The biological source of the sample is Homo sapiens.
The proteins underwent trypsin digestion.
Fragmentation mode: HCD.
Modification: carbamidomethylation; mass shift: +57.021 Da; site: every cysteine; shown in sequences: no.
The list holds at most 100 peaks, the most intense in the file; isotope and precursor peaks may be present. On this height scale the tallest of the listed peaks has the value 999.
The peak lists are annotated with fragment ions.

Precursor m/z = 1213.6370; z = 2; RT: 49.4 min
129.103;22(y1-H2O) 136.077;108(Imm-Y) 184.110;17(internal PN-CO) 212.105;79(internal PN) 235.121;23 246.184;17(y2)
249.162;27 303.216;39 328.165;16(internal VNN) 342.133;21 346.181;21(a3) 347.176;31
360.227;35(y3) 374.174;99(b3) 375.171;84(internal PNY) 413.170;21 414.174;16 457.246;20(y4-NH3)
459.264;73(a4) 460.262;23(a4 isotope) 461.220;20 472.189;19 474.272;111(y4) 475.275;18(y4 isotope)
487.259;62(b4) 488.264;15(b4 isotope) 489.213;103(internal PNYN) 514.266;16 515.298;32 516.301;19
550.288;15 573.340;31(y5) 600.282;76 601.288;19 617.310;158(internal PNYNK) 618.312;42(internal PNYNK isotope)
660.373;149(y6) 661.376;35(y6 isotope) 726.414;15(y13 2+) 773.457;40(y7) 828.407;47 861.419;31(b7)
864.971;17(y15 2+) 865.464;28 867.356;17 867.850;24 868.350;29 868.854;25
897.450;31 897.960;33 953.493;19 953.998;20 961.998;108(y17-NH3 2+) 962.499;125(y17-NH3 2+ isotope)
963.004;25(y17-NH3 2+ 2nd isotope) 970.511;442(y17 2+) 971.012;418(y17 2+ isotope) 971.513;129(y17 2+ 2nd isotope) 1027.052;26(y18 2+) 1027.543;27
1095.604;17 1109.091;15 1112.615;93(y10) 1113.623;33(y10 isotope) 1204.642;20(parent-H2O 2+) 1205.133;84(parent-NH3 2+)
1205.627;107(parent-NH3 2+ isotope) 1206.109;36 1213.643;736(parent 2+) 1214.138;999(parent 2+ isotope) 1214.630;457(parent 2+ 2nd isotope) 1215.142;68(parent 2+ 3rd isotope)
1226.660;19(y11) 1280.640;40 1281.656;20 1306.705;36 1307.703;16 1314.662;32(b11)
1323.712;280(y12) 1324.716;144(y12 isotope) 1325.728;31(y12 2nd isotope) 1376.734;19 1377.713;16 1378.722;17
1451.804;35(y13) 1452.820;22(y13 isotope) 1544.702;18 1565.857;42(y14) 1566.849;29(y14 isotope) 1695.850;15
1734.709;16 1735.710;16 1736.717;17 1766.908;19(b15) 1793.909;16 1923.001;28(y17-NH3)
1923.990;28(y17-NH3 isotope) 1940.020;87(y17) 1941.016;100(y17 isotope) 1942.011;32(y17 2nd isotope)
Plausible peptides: {"(pyro)-QVYIPNYNKPNPNQISVNNVK": "confident, 99%"}
Elemental formula: C109H168N30O33
Error: +8.4 ppm
Matched intensity: 86%
Bonds covered: 14 of 20
From protein: Metastasis-associated protein MTA1 (MTA1, Q13330)
Species: Homo sapiens
Measured neutral mass: 2425.259 Da
Order taken from the database: Q1-Y3, P5-N6, P12-Q14, V20-K21